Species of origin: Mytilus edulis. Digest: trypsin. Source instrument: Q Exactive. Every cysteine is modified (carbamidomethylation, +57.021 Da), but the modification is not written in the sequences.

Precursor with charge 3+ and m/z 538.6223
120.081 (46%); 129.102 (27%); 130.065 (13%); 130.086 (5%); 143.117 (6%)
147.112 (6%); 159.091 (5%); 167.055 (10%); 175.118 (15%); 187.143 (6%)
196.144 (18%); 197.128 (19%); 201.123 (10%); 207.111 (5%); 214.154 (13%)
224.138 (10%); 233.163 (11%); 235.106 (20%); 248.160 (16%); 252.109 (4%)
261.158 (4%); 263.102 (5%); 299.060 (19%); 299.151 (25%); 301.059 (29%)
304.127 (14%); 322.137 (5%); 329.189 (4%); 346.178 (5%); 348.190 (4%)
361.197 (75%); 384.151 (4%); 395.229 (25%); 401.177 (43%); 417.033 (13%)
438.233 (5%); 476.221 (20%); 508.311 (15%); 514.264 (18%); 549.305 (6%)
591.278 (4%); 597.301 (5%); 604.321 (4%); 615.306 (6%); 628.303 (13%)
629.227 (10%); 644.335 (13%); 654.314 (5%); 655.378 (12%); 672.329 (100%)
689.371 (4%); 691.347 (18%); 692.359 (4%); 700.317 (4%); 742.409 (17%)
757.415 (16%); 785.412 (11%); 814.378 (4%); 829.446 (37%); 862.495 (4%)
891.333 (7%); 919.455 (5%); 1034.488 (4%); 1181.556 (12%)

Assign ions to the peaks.
* 120.081 = immonium F
* 129.102 = y1-H2O
* 130.086 = y1-NH3
* 147.112 = y1
* 201.123 = int IS
* 207.111 = int SF-CO
* 233.163 = int FI-CO
* 235.106 = int SF
* 248.160 = y2
* 261.158 = int FI
* 299.151 = b5-H2O 2+
* 304.127 = int SSF-H2O
* 322.137 = int SSF
* 348.190 = int SFI
* 384.151 = b3-NH3
* 395.229 = y3
* 401.177 = b3
* 508.311 = y4
* 514.264 = b4
* 597.301 = b5-H2O
* 615.306 = b5
* 644.335 = a6
* 654.314 = b6-H2O
* 655.378 = y5
* 672.329 = b6
* 742.409 = y6
* 757.415 = a7
* 785.412 = b7
* 829.446 = y7

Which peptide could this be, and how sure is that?
REDITGISSFIFTK, 99%

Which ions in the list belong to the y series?
y1, y2, y3, y4, y5, y6 and y7.

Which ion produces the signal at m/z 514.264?
m/z 514.264: b4, the first 4 residues (REDI), charge 1+.

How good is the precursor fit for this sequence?
The m/z calculates to 538.6226, so the error is -0.6 ppm.

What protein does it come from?
LLGL (MEDL_1869, A0A8S3PRL2), residues 1107 to 1120 (not unique: other genes encoding it, 1).